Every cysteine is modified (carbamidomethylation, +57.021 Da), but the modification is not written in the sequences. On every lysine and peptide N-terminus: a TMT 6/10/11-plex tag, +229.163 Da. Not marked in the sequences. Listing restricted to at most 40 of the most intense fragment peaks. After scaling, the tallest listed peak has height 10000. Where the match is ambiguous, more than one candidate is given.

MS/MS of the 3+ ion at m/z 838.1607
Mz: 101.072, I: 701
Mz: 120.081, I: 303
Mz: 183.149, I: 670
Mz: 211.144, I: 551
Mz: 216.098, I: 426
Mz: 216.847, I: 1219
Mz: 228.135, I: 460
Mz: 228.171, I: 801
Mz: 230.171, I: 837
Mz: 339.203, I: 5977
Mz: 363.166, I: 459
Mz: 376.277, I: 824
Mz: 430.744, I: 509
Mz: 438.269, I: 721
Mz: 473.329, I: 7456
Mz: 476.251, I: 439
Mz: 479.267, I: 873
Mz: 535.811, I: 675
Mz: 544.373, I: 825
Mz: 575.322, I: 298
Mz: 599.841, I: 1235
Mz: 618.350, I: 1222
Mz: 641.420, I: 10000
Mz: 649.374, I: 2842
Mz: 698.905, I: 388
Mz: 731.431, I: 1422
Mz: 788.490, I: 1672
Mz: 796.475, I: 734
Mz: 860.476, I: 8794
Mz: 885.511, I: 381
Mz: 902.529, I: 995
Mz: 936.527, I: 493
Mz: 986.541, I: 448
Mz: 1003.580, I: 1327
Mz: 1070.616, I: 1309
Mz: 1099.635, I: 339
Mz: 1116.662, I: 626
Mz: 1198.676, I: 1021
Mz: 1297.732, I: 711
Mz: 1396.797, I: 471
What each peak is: 641.42 = y4; 860.48 = b6; 473.33 = y2; 339.20 = PLQ internal; 788.49 = y5; 731.43 = b5; 1003.58 = y7; 1070.62 = b8; 618.35 = b4; 1198.68 = b9; 902.53 = y6; 230.17 = cleaved tag; 544.37 = y3; 376.28 = y1; 796.48 = b6-CH4SO; 438.27 = PLQV internal; 1297.73 = b10; 101.07 = imm Q; 183.15 = PL-CO internal; 1116.66 = y8; 211.14 = PL internal; 1396.80 = b11; 228.14 = QV internal; 363.17 = TNF internal; 476.25 = ITNF internal; 216.10 = TN internal; 885.51 = y6-NH3; 1099.64 = y8-NH3; 120.08 = imm F
ID: AM[Oxidation]AVLEPLQVVITNFPAPK (prob. 0.99)
Chemical formula: C111[13C]8H196N24[15N]2O30S
Monoisotopic mass: 2511.4540 Da
Precursor mass error: +2.5 ppm
Explained intensity: 84%
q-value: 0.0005
Measured neutral mass: 2511.460 Da

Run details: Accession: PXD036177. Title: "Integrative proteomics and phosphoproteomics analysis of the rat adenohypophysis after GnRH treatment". Biological source: Rattus norvegicus. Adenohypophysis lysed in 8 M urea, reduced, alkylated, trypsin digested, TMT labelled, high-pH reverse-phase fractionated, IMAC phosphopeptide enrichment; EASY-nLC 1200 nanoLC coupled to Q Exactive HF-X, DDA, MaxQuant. Experimental condition: material: adenohypophysis; multiplexed conditions: negative control and GnRH (gonadorelin) treated. Digestion was done with trypsin. The data were collected using HCD fragmentation.